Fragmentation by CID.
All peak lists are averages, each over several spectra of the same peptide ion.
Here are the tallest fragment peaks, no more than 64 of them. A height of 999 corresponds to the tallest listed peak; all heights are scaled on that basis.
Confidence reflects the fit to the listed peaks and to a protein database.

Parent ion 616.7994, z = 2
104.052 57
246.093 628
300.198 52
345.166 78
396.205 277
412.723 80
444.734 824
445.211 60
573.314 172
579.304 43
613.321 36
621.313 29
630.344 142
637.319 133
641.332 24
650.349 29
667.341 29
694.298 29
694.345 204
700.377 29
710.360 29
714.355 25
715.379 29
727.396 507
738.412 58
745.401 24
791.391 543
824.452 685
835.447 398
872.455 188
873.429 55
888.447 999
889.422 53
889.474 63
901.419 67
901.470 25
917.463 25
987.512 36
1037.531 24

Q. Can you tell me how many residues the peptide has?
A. A total of 11 residues.

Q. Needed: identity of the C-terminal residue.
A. Residue: arginine (R).

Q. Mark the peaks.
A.
637.319  y(5)
694.345  y(6)
791.391  y(7)
396.205  y(7)(2+)
888.447  y(8)
444.734  y(8)(2+)
987.512  y(9)
246.093  b(2)
345.166  b(3)
573.314  y(5)-64
630.344  y(6)-64
727.396  y(7)-64
824.452  y(8)-64
412.723  y(8)-64(2+)
104.052  immonium M

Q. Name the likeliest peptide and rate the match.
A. MNVPPGPFM[Oxidation]AR
Confidence: 0.99
Alternatives: none

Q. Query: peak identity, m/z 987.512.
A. m/z 987.512 is labelled y(9), which refers to the last 9 residues (VPPGPFMAR), charge 1+.

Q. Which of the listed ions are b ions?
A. b2 and b3.

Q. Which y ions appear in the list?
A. y5, y6, y7, y8 and y9.